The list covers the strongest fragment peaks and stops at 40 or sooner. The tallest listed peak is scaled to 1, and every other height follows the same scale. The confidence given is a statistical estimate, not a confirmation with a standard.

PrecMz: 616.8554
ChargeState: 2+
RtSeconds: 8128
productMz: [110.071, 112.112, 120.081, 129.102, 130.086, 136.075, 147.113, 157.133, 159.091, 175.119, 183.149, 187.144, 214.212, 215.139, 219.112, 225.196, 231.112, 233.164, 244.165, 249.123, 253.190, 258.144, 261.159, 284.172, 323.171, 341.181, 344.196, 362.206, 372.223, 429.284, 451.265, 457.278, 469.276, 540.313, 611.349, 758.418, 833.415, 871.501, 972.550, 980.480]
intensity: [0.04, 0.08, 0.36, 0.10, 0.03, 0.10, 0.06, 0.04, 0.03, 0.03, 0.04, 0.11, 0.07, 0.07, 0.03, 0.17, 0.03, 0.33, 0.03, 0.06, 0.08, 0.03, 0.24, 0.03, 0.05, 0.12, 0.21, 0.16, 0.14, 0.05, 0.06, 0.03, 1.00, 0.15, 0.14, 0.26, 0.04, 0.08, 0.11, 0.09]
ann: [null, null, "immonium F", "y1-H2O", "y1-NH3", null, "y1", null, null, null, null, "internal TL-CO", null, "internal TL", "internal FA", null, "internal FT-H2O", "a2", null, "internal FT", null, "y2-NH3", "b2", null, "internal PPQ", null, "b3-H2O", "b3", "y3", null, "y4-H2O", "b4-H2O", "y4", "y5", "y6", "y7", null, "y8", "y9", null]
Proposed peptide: LFTLFAAPPQK (prob. 0.99)
Modified residues: none | Molecular formula: C61H93N13O14 | Monoisotopic mass: 1231.6965 Da | Precursor mass error: -0.2 ppm | Share of listed intensity explained: 79% | Cleavages seen: 8 of 10 | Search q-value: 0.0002

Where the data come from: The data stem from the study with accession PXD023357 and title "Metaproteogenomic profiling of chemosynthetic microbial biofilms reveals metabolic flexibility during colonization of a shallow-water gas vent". Sample details: organism: microbial mat metagenome (Epsilon- and Gammaproteobacteria); material: filamentous microbial biofilm; setting: shallow-water marine gas vent, about 3 m depth; extract: total protein, Laemmli buffer and urea, in-gel trypsin digest; method: label-free nanoLC-MS/MS, C18, Q Exactive HF, data-dependent acquisition. Digestion was done with trypsin.